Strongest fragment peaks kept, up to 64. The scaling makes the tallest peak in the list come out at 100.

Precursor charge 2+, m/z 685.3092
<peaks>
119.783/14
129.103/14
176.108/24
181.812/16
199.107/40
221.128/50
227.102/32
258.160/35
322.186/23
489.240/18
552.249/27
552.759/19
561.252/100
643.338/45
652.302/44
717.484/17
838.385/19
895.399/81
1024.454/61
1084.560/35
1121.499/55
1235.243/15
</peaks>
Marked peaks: {"y4": 489.240, "y5": 652.302, "y6": 838.385, "y7": 895.399, "y8": 1024.454, "y9": 1121.499, "y9++": 561.252, "y9-H2O++": 552.249, "a2": 221.128, "int(TP)": 199.107, "int(PE)": 227.102}
Sequence: FTPEGWYEGQR
Confidence: secure
Monoisotopic mass: 1368.6099 Da | Intensity explained: 67% | Protein's organism: Eubacterium maltosivorans

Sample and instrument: Origin (species): Eubacterium maltosivorans. Conditions of this sample: material: cells; medium: basal medium with 2.5 g/L peptone and 2.5 g/L yeast extract; time: late exponential phase. The digestion used trypsin. Acquired on Orbitrap Exploris 480 with HCD.